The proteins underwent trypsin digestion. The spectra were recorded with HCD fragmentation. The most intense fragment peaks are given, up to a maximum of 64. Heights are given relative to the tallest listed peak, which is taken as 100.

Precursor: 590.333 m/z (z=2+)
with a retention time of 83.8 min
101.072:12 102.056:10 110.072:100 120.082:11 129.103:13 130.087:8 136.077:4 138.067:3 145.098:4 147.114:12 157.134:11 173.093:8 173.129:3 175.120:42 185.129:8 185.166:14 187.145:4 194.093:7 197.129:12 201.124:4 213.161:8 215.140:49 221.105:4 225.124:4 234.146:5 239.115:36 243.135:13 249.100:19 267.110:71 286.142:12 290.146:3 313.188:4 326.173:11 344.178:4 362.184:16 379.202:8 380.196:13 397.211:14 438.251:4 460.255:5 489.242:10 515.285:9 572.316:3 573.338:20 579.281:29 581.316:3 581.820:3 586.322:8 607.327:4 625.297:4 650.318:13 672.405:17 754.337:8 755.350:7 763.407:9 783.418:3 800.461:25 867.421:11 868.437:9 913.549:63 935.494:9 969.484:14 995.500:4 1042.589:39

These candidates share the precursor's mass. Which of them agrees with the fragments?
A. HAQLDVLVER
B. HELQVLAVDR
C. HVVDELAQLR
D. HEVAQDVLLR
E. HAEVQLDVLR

The answer is B. In terms of matched b and y ions, the counts are 2 for A, 11 for B, 2 for C, 4 for D and 2 for E.

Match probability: 0.99
Ions assigned:
y1 175.120
y2 290.146
y4 460.255
y5 573.338
y6 672.405
y7 800.461
y8 913.549
y9 1042.589
b2 267.110
b3 380.196
b5 607.327
b2-H2O 249.100
b3-H2O 362.184
a2 239.115
precursor-H2O^2 581.316
precursor-NH3^2 581.820
VL-CO internal 185.166
VL internal 213.161
EL-CO internal 215.140
EL-H2O internal 225.124
EL internal 243.135
AVD internal 286.142
immonium Q 101.072
immonium E 102.056
immonium H 110.072
Probably co-isolated: AIQLEYSEAR (2+), giving b2 185.129, b3 313.188, y5 625.297, y6 754.337, y7 867.421